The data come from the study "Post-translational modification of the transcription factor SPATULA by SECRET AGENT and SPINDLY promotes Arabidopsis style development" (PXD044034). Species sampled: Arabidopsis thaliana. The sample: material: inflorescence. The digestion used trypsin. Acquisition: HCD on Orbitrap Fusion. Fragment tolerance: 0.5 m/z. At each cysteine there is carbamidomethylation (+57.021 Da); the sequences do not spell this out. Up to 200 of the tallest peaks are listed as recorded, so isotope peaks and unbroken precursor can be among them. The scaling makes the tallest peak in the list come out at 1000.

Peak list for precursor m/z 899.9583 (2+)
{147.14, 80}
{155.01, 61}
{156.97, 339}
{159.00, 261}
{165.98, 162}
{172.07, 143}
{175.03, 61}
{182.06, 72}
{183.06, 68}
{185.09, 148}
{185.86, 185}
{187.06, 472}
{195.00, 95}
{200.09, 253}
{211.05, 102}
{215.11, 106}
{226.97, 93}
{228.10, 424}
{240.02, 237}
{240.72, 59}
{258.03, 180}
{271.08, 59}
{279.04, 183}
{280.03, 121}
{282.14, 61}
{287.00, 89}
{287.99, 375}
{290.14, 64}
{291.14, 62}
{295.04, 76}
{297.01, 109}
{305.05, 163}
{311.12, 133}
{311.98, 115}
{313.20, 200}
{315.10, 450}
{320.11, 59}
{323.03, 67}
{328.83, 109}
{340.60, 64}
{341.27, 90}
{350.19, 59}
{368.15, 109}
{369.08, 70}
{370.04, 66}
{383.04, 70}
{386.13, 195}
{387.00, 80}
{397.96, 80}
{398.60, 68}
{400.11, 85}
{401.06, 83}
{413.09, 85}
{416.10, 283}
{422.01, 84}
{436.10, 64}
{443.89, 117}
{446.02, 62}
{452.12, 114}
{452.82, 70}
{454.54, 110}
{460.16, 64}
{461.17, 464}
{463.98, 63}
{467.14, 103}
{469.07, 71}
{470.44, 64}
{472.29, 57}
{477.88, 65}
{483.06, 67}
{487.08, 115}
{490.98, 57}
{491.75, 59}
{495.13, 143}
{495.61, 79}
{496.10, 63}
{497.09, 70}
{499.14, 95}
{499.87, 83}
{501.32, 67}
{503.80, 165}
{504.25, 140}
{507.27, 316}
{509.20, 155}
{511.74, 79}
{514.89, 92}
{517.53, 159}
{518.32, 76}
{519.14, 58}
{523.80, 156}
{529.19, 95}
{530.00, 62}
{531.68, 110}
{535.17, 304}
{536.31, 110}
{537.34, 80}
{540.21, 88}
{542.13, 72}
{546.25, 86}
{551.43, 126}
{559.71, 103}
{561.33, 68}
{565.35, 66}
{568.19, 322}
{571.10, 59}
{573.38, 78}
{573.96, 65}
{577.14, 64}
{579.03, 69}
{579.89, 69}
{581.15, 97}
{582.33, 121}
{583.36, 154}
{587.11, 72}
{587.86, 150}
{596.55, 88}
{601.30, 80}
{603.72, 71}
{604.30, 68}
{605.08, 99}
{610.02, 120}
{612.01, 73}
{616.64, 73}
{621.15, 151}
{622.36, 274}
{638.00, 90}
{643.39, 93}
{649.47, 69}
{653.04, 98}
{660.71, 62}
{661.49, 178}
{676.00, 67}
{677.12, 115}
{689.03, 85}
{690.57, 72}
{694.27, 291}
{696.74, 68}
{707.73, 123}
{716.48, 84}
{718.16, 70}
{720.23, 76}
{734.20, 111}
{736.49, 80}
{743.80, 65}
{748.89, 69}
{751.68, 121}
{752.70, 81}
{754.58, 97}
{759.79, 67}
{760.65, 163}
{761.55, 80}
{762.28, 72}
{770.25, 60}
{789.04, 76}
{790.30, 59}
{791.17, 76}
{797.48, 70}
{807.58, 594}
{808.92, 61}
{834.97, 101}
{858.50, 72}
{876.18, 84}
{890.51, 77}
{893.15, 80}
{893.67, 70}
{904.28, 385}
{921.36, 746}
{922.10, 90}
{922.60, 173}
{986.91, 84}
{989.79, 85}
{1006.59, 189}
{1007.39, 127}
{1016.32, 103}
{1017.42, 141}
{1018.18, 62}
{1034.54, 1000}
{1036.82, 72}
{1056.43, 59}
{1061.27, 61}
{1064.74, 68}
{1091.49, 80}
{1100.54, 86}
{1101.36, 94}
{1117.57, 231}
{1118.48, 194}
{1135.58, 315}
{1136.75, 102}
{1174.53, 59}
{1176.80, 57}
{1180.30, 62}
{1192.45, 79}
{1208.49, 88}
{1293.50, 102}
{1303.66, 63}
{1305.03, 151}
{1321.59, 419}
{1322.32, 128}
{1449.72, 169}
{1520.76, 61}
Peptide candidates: {"LNIGHSNANITGEQALF": 0.99}
Modified residues: none | Formula: C78H123N23O26 | Error: +0.6 ppm | Bonds covered: 13 of 16 | Neutral mass: 1797.902 Da | Order taken from the database: L1-N2, G4-H5, G12-E13
Fragment matches: 165.98 y1 | 200.09 a2 | 211.05 b2-NH3 | 228.10 b2 | 279.04 y2 | 313.20 a3 | 341.27 b3 | 350.19 y3 | 461.17 b9(2+) or y4-NH3 | 507.27 a5 | 535.17 b5 | 536.31 b5 iso1 | 568.19 b11(2+) | 604.30 b6-H2O | 622.36 b6 | 736.49 b7 | 790.30 b8-NH3 | 807.58 b8 | 921.36 b9 | 1034.54 b10 | 1117.57 b11-H2O | 1118.48 b11-H2O iso1 | 1135.58 b11 | 1136.75 b11 iso1 | 1174.53 b12-H2O | 1303.66 b13-H2O | 1321.59 b13 | 1449.72 b14 | 1520.76 b15